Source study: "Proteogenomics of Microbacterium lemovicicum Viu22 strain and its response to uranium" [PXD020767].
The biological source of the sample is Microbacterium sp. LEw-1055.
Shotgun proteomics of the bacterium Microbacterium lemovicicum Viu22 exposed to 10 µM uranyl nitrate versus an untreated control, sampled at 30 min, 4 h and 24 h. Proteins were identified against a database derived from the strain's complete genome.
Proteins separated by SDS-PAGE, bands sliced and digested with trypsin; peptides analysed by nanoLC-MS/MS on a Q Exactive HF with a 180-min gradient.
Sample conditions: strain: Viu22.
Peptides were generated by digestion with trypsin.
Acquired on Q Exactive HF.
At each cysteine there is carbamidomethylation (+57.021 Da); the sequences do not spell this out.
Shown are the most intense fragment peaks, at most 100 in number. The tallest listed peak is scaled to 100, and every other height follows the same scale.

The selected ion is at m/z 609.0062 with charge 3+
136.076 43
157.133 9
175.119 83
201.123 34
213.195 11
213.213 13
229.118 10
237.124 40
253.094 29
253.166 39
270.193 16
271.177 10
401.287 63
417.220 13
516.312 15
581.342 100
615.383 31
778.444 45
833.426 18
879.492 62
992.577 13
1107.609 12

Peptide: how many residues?
15 residues in total.

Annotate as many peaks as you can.
175.119 -> y1+ +R, 401.287 -> y3+ +LI, 516.312 -> y4+ +D, 615.383 -> y5+ +V, 778.444 -> y6+ +Y, 879.492 -> y7+ +T, 992.577 -> y8+ +L, 1107.609 -> y9+ +D, 270.193 -> b2+ +LR, 581.342 -> b5+ +VPD, 833.426 -> b7+ +HD, 417.220 -> b7++, 271.177 -> y2-NH3+, 253.166 -> b2-NH3+, 201.123 -> internal DL-CO, 229.118 -> internal DL, 253.094 -> internal DH, 136.076 -> immonium Y

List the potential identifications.
  LRVPDHDLTYVDLIR | 0.99

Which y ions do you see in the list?
y1, y3, y4, y5, y6, y7, y8 and y9.

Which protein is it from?
Glutamate--tRNA ligase (gltX, A0A147F7E1, Microbacterium testaceum), residues 168 to 182.